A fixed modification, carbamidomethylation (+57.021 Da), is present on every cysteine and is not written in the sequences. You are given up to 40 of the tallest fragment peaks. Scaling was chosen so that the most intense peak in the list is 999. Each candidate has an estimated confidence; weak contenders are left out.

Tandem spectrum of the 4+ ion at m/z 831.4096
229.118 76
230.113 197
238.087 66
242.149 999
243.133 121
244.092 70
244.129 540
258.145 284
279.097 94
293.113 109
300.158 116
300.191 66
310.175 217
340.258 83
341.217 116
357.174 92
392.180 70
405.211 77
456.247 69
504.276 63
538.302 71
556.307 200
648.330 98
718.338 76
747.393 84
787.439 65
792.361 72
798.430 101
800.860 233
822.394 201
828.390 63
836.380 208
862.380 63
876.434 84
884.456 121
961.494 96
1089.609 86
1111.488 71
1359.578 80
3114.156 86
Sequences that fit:
- LQVDFDKYM(ox)SELDAIYDLYELENAKIPA (high, 90%)
Modified residues: oxidation on M9
Elemental formula: C151H228N32O50S
Calculated monoisotopic mass: 3321.6003 Da
Backbone bonds with an ion: 7 of 27
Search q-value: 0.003
From protein: Carbonic anhydrase (CA, Q945G8)
Residues: 255-282
Organism: Phaeodactylum tricornutum
Measured neutral mass: 3321.609 Da
Residues the ladder does not order: L1-Q2, F5-D6, K7-D13, I15-K25, I26-A28
Peak assignments:
y3 300.191
b2 242.149
b3 341.217
b4 456.247
b6 718.338
b13^2 800.860
b14^2 836.380
int LEN 357.174
int IYD 392.180

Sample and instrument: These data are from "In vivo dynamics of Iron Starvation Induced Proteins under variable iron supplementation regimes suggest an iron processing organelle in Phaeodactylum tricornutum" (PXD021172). The sample was sourced from Phaeodactylum tricornutum. The protease used was trypsin. Instrument = Q Exactive Plus.